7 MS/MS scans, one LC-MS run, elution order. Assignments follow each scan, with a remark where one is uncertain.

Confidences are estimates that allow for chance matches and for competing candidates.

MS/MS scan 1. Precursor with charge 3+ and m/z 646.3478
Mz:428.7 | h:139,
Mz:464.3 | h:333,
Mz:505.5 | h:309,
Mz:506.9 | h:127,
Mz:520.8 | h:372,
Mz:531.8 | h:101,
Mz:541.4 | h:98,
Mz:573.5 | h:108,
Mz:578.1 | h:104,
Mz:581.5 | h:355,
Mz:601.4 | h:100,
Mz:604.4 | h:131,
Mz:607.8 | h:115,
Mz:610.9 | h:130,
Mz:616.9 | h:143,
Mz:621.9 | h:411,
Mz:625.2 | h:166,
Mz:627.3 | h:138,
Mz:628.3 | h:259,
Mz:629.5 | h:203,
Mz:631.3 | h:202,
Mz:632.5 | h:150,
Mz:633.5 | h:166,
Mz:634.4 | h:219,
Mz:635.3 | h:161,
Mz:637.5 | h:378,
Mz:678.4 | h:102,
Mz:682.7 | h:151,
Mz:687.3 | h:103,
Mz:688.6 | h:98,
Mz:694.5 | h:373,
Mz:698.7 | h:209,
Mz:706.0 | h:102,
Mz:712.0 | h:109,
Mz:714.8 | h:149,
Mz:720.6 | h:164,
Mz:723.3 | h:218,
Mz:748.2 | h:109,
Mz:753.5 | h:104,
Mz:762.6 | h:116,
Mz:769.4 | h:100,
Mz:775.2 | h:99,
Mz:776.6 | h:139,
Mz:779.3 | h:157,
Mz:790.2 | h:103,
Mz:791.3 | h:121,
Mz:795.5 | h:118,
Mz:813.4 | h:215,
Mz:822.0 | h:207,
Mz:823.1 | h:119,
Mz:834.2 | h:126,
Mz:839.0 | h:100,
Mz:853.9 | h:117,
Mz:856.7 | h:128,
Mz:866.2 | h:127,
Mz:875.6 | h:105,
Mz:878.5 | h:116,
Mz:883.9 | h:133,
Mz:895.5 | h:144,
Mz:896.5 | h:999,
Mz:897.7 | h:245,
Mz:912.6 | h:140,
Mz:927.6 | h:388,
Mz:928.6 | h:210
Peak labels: -
Peptide call: not identified

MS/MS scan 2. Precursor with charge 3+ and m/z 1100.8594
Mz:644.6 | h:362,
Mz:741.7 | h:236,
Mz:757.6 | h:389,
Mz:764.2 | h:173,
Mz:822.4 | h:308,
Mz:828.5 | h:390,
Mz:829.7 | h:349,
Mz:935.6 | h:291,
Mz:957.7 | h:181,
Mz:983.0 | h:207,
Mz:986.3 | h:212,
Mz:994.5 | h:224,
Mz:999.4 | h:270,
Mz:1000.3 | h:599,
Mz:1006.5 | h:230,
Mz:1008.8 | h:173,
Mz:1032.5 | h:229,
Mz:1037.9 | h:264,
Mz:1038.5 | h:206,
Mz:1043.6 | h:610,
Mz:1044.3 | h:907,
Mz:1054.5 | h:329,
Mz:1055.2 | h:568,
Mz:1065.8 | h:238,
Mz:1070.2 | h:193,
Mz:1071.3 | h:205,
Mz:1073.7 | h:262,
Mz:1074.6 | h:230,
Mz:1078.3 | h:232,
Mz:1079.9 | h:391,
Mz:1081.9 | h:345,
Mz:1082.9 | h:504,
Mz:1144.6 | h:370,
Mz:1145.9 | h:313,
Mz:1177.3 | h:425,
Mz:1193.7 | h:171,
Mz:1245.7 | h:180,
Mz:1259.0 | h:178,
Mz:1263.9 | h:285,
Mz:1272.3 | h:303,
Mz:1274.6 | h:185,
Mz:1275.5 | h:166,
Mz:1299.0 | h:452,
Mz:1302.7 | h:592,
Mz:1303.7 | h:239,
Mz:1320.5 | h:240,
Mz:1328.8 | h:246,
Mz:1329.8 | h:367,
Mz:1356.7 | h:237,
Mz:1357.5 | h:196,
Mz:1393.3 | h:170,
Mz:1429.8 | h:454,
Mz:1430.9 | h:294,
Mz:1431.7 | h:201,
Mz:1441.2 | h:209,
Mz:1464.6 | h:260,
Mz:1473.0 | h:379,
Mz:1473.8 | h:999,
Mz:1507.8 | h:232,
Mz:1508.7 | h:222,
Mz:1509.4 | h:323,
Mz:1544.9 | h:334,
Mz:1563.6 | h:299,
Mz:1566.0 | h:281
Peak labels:
y5+	644.6
y6+	757.6
y7+	828.5
b18++ or y18++	935.6
y19++	986.3
b19++	999.4
y28+++	1006.5
y9+	1043.6
y20++	1054.5
y10+	1144.6
y22++	1177.3
y11+	1245.7
b25++	1272.3
y24++	1299.0
y12+	1302.7
y12+ 13C	1303.7
b26++	1328.8
b12+	1329.8
y26++	1429.8
b28-H2O++	1441.2
y27++	1473.0
y15+	1544.9
b30++	1563.6
Peptide call: AVLASM(ox)DNENMHTPDIGGQGTTSQAIQDIIR at M+1 (confidence 75%) or AVLASM(ox)DN(deam)ENMHTPDIGGQGTTSQAIQDIIR (confidence 5%)

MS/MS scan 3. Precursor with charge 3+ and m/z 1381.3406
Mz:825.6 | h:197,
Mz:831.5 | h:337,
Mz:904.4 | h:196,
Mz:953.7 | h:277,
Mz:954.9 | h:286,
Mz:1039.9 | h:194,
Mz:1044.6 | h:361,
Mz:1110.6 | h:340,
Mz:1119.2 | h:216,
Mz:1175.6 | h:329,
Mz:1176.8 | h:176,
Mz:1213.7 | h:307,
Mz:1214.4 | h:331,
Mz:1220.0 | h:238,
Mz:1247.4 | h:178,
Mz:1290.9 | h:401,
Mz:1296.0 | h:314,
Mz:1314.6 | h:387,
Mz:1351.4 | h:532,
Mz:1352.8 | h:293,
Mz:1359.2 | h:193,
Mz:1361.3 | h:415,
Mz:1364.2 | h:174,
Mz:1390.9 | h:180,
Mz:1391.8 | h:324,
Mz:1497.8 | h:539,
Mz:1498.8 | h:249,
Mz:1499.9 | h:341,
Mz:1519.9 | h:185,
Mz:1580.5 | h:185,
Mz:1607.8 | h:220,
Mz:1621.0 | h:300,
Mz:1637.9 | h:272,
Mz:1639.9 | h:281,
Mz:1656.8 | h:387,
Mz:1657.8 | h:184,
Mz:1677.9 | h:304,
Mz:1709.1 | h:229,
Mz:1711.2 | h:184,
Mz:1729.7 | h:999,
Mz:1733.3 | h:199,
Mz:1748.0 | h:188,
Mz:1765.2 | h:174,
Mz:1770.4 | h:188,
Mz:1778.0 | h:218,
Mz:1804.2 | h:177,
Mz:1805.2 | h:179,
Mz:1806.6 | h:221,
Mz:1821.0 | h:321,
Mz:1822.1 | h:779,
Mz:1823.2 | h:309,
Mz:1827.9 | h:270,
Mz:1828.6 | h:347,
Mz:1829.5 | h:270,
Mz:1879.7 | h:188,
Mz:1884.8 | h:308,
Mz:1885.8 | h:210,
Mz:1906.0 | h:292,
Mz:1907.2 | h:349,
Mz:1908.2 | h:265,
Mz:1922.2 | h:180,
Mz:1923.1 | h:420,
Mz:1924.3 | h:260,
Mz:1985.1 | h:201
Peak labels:
y7+	831.5
b17++	904.4
b18++	953.7
y9+	1044.6
b20++	1110.6
y10+	1175.6
y10+ 13C	1176.8
b12+	1213.7
b14+	1497.8
b14+ 13C	1498.8
y17+	1821.0
y33++	1828.6
b18+	1906.0
b18+ 13C	1907.2
Peptide call: AADEVAEGKLNDHFPLVVWQTGSGTQTNMNVNEVISNR at M+1 (confidence 40%) or AADEVAEGKLNDHFPLVVWQTGSGTQTN(deam)MNVNEVISNR (confidence 35%) or AADEVAEGKLNDHFPLVVWQTGSGTQ(deam)TNMNVNEVISNR (confidence 10%)

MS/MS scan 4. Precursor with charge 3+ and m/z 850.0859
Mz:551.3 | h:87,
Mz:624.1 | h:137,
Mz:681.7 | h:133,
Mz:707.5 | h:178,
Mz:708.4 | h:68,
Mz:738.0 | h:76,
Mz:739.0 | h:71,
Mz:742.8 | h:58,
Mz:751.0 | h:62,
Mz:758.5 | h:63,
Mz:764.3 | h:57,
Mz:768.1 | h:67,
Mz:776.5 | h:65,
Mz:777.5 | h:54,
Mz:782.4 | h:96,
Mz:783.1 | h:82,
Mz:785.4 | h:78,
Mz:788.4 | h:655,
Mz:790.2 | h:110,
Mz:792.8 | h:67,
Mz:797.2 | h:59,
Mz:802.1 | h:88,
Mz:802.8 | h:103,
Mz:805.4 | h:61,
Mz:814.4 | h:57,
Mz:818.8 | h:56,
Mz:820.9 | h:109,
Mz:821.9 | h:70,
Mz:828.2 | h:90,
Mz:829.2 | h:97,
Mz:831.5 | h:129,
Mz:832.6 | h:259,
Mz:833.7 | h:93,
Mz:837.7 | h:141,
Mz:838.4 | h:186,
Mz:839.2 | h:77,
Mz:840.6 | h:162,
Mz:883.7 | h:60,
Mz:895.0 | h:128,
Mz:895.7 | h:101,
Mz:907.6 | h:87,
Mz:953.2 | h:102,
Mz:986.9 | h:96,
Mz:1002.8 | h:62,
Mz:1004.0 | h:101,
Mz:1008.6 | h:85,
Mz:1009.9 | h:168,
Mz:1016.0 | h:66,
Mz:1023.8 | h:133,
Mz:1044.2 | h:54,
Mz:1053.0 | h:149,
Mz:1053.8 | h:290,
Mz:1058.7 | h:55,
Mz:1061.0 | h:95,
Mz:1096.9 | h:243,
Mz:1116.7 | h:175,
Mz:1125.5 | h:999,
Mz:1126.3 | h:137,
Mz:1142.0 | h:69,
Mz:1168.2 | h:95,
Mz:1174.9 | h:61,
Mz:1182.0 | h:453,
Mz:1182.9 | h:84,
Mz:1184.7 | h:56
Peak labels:
y11++	624.1
y12++	681.7
y13++	738.0
y21+++ or y7-H2O+	788.4
y14++	802.1
y15++	895.0
b17++	907.6
y17++	1009.9
y18++	1053.8
y19++	1096.9
y20++	1125.5
y21++	1182.0
Peptide call: GQLGSSN(deam)DWQLDPTELASKFTPR (confidence 55%) or GQLGSSNDWQ(deam)LDPTELASKFTPR (confidence 15%) or GQLGSSNDWQLDPTELASKFTPR at M+1 (confidence 15%)

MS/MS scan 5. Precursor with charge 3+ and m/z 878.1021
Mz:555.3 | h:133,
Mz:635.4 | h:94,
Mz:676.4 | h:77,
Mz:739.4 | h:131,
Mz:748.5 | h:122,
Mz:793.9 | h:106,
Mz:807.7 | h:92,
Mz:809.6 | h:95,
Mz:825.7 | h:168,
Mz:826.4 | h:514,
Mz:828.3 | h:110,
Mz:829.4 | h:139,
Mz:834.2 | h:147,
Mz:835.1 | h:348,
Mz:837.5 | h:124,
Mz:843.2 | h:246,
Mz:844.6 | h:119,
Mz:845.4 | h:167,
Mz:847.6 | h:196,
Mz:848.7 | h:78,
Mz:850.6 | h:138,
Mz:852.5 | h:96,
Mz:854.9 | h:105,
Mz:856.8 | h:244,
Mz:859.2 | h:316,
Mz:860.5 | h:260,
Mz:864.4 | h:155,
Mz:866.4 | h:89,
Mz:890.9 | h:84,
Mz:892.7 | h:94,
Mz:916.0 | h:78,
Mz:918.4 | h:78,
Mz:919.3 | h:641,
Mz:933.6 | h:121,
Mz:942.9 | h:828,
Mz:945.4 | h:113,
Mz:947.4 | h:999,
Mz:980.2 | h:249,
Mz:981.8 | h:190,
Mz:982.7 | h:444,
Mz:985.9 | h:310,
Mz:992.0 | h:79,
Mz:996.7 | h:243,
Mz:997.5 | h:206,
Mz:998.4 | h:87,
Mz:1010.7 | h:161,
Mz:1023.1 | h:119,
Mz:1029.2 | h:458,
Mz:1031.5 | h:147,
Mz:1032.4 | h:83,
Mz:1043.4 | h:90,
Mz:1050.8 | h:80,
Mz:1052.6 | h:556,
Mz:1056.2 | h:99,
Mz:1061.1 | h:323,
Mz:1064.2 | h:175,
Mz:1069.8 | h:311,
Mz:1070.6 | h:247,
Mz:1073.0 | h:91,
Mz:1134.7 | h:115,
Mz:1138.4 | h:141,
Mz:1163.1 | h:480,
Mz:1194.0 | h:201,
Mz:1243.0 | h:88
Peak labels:
y5+	555.3
b6+	739.4
y15++	826.4
b7+	852.5
y16++	890.9
y17++	947.4
y19++	1061.1
y20++	1134.7
y21++	1163.1
y22++	1243.0
Peptide call: FC(cam)GFQVLEPQ(deam)LVYSIGHTPPDAR (confidence 90%)

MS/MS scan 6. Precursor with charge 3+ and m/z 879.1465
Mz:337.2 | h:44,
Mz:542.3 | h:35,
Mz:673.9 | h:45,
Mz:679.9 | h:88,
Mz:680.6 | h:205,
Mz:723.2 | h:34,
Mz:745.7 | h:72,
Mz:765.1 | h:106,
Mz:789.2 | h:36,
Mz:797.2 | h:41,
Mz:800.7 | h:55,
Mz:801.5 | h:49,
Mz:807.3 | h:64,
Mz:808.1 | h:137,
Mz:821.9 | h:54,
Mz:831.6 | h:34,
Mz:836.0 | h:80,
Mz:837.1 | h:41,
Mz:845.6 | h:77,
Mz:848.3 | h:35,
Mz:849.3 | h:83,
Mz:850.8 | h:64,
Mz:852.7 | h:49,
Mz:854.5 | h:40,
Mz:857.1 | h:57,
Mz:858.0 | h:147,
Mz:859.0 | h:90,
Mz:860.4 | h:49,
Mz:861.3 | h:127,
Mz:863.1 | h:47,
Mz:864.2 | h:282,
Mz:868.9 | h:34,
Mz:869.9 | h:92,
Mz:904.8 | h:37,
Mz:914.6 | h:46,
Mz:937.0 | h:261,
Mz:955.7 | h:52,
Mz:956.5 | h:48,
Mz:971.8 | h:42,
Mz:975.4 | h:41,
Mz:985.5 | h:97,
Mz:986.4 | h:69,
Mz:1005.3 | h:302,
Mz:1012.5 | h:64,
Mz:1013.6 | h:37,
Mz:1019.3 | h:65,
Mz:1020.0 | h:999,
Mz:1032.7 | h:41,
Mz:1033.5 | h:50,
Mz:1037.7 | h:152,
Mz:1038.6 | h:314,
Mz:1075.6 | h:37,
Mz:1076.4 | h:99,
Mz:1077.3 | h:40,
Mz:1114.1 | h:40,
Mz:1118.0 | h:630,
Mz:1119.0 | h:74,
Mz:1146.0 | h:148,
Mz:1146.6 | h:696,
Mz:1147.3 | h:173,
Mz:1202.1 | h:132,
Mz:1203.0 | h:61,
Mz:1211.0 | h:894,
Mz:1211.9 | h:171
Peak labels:
y17+++	680.6
y20+++	765.1
y21+++	808.1
y16++	971.8
y17++	1020.0
y19++	1118.0
y20++	1146.6
y21-H2O++	1202.1
y21++	1211.0
Peptide call: TLEGPVPLEVIVIDQNDN(deam)RPIFR (confidence 30%) or TLEGPVPLEVIVIDQN(deam)DNRPIFR (confidence 25%) or TLEGPVPLEVIVIDQ(deam)NDNRPIFR (confidence 20%)

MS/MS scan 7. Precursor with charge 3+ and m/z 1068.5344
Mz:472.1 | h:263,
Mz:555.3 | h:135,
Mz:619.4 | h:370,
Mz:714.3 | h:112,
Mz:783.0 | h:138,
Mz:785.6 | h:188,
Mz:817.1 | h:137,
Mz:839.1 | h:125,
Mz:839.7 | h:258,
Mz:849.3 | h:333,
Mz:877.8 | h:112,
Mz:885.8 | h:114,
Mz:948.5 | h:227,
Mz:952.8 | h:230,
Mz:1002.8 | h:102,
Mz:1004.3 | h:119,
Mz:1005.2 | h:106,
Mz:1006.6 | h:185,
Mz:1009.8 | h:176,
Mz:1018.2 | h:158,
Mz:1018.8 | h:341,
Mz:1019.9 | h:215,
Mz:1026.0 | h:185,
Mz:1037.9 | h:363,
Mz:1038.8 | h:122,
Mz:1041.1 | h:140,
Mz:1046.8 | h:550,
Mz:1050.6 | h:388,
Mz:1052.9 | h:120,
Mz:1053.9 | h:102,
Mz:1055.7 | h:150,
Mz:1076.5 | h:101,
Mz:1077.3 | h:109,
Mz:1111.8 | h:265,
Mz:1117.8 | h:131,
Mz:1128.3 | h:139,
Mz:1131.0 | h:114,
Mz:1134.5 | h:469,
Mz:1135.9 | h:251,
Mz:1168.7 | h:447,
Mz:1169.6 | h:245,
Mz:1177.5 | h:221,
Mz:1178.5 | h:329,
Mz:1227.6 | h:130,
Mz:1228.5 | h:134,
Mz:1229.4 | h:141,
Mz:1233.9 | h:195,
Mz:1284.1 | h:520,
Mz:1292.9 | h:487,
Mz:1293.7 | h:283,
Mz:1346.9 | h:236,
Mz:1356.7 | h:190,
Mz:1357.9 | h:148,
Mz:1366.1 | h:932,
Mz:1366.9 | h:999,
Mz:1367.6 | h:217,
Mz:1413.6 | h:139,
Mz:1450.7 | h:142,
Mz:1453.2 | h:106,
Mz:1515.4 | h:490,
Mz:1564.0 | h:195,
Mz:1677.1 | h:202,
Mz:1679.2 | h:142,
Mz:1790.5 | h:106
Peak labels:
y4+ or b5+	472.1
y5+	619.4
b17++	839.1
y7+	849.3
y8+	948.5
b20++	952.8
b21++	1018.2
b22++	1046.8
y9+	1111.8
b23++	1128.3
y10+	1168.7
y10+ 13C	1169.6
b25++	1228.5
b26++	1292.9
y12+	1356.7
y12+ 13C	1357.9
y26++ or b27++	1366.1
y13+	1413.6
b16+	1564.0
b17+	1677.1
Peptide call: LAASEAATAISHQAIQILGGMGYVTEM(ox)PAER at M+1 (confidence 90%)

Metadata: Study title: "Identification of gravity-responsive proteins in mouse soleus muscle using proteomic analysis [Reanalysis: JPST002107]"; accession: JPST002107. organism=Mus musculus. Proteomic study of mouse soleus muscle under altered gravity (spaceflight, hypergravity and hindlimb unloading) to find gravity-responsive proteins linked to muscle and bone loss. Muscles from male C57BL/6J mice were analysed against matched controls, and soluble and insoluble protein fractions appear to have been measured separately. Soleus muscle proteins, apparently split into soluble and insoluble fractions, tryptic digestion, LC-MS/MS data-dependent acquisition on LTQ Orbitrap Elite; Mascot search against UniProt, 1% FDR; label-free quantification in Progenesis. Protease used: trypsin. Acquired on LTQ Orbitrap Elite with CID. MS2 resolution: low (0.5 m/z tolerance).